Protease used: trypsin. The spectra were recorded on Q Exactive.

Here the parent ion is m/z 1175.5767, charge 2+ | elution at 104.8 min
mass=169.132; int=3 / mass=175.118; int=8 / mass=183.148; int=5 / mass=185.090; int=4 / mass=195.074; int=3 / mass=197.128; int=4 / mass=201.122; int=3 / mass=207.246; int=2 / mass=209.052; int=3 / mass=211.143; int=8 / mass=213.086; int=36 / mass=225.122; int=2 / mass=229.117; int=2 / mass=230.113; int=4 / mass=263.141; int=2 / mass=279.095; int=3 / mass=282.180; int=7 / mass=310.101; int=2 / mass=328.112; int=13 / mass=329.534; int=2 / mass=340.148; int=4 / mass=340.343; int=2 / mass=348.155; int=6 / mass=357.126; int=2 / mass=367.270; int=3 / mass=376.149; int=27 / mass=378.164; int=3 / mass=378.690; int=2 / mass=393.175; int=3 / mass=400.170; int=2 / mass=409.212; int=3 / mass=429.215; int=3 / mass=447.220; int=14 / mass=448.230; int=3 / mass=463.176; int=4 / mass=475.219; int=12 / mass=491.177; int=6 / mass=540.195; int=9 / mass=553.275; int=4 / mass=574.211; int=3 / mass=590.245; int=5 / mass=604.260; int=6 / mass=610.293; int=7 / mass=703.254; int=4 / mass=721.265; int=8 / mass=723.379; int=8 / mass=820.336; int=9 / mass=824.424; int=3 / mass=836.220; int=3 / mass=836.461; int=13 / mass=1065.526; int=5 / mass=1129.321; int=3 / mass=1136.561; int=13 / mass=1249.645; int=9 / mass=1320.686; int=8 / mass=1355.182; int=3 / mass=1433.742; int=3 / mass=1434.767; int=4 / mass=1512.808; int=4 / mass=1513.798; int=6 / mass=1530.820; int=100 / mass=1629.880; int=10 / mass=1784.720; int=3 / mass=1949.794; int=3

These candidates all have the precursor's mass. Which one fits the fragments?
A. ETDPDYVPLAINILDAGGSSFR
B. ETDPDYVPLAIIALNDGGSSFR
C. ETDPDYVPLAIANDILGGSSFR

C fits best. How many b and y ions does each candidate match? 11 for A, 11 for B and 14 for C.

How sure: very high, 99%
Identified fragments:
169.13	int(VP-CO)
175.12	y1
183.15	int(PL-CO)
197.13	int(VP)
201.12	int(DI-CO)
211.14	int(PL)
213.09	b2-H2O
229.12	int(DI)
279.10	int(DY)
282.18	int(PLA)
328.11	b3-H2O
376.15	int(PDY)
378.16	int(DYV)
409.21	y3
475.22	int(PDYV)
491.18	int(DPDY)
540.20	b5-H2O
553.28	y5
610.29	y6
703.25	b6-H2O
721.27	b6
723.38	y7
820.34	b7
836.46	y8
1065.53	y10
1136.56	y11
1249.65	y12
1320.69	y13
1512.81	y15-H2O
1513.80	y15-NH3
1530.82	y15
1629.88	y16